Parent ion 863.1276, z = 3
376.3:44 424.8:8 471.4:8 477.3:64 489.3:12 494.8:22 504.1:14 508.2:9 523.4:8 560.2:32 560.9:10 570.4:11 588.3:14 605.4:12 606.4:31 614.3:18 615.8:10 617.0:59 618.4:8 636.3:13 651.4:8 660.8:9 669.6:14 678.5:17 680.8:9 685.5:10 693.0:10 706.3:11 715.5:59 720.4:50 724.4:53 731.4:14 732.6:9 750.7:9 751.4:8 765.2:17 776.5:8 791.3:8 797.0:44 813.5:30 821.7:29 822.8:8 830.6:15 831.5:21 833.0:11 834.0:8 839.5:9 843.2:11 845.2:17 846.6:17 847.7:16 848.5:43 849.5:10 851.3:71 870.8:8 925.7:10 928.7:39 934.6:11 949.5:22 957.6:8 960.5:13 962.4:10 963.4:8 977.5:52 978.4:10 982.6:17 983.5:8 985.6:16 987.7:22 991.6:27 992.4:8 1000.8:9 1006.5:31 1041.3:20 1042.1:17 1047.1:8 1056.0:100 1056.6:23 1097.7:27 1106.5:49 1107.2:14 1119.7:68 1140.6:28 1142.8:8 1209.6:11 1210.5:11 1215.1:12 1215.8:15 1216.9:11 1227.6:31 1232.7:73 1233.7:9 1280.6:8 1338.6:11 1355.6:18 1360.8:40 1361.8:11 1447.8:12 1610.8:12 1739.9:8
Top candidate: [+229.1629]-LQVDYTGLIQSYEQNETK[+229.1629] (confidence 99%)
Formula: C109[13C]8H185N25[15N]2O38
Monoisotopic mass: 2586.3583 Da
Mass error: +1.0 ppm
Explained intensity: 62%
Cleavages seen: 14 of 17
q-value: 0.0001
Source protein: Thyroid receptor-interacting protein 11 (TRIP11, Q15643)
Residues: 1263-1280
Measured neutral mass: 2586.361 Da
Stretches of unproven order: L1-Q2, Y5-T6, E13-Q14
Peak identities: {"b16(2+)": 1056.0, "b9": 1232.7, "b8": 1119.7, "y2": 477.3, "b9(2+)": 617.0, "b11-18(2+)": 715.5, "b11(2+)": 724.4, "y6": 977.5, "y4": 720.4, "b17(2+)": 1106.5, "b12-18(2+)": 797.0, "y1": 376.3, "y5 or b5": 848.5, "b10": 1360.8, "y3": 606.4, "b7": 1006.5, "y8": 1227.6, "y7": 1140.6, "b17-18(2+)": 1097.7, "b15(2+)": 991.6, "b6": 949.5, "b5-17 or y5-17": 831.5, "y9": 1355.6, "y8(2+)": 614.3, "y9(2+)": 678.5, "b15-18(2+)": 982.6, "y6-17": 960.5, "b11": 1447.8, "y6(2+)": 489.3, "b12": 1610.8, "b10 13C": 1361.8, "b14(2+)": 934.6, "b3": 570.4, "y8-17": 1210.5, "y8-18": 1209.6, "y9-17": 1338.6, "y6 13C": 978.4, "b14-18(2+)": 925.7, "b4": 685.5, "b9 13C": 1233.7, "b10(2+)": 680.8, "y13 or b13": 1739.9, "b16-18(2+)": 1047.1, "b2": 471.4, "y11(2+)": 791.3}

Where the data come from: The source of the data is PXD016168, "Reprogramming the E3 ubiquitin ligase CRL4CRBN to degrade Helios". The sample was sourced from Homo sapiens. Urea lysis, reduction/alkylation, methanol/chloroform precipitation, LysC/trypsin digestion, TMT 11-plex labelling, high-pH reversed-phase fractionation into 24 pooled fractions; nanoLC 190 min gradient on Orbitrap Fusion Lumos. For digestion, trypsin was used. These are CID spectra acquired on Orbitrap Fusion Lumos. Fragment tolerance: 0.5 m/z.